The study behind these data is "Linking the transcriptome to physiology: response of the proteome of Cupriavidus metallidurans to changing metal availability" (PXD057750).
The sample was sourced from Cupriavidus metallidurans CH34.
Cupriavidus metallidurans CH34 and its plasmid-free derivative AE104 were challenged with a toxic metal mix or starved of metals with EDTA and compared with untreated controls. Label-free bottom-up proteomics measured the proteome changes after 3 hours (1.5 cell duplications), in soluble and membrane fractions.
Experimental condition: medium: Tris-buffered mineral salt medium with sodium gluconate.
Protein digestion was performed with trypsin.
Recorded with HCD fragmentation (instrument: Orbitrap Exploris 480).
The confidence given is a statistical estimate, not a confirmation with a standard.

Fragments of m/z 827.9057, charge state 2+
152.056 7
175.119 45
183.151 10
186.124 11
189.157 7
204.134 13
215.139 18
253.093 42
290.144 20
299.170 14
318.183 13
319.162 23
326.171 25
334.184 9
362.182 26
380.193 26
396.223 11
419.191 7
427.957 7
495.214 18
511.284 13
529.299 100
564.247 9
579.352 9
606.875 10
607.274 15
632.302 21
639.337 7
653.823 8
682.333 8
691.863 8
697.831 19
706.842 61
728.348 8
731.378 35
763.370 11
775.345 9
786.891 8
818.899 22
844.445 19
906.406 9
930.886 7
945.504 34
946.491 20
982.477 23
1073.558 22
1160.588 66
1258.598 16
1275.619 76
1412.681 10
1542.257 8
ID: EIHDSQTLVNVEDR
Estimated probability: 99%
Mods: none; Molecular formula: C68H111N21O27; Monoisotopic mass: 1653.7958 Da; Error: +0.6 ppm; Share of listed intensity explained: 60%; Bond coverage: 12 of 13; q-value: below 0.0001; Protein: phosphoenolpyruvate mutase (pepM, Q1LMD9); Position in protein: 261-274; Taxon: Cupriavidus metallidurans; Residues whose order the peaks leave open: N10-V11
Peak annotations: {"175.12": "y1", "215.14": "a2", "253.09": "HD internal", "290.14": "y2", "362.18": "b3-H2O", "380.19": "b3", "419.19": "y3", "495.21": "b4", "564.25": "b5-H2O", "632.30": "y5", "697.83": "y12-H2O++", "706.84": "y12++", "731.38": "y6", "763.37": "y13++", "818.90": "parent-H2O++", "844.45": "y7", "945.50": "y8", "1073.56": "y9", "1160.59": "y10", "1258.60": "y11-NH3", "1275.62": "y11", "1412.68": "y12"}